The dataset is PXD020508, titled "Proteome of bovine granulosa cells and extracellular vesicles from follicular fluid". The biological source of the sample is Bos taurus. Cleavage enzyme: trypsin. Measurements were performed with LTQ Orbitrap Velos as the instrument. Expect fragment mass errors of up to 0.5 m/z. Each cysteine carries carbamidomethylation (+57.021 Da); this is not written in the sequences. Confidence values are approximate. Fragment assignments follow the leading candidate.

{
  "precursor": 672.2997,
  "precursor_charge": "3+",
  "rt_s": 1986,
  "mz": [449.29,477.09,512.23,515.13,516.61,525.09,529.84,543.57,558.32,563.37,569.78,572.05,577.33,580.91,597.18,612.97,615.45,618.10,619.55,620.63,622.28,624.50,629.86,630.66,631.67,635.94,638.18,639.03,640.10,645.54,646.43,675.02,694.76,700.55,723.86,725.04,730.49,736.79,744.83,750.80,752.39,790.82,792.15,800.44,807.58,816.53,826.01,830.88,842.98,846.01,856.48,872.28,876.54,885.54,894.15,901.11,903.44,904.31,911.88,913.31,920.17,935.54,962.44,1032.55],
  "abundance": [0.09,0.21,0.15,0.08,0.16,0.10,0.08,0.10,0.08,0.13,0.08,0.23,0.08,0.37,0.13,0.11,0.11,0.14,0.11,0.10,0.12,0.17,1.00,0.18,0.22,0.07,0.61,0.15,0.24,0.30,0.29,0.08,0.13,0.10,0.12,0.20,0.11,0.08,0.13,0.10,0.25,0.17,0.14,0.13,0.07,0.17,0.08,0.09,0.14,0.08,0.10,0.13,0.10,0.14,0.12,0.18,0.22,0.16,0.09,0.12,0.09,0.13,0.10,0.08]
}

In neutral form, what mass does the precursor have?
First m/z − 1.00728, then × 3: 2013.877 Da.

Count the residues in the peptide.
Length: 17 residues.

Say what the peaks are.
512.23 [y_4]; 635.94 [y_11++]; 700.55 [y_12++ +E]; 816.53 [b_7]; 903.44 [b_8 +S]; 516.61 [b_9++ +K]; 580.91 [b_10++ +E]; 638.18 [b_11++ +D]; 752.39 [b_13++ +ID]; 826.01 [b_14++ +M[+15.9949]]

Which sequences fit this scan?
LCERGEASKEDIDM[+15.9949]AM[+15.9949]K (0.99)

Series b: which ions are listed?
b7, b8, b9, b10, b11, b13 and b14.

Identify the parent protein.
Hydroxyacyl-coenzyme A dehydrogenase, mitochondrial (HADH, F1N338), residues 233 to 249.

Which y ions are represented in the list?
y4, y11 and y12.

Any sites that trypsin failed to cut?
Missed after R4 and K9; count 2.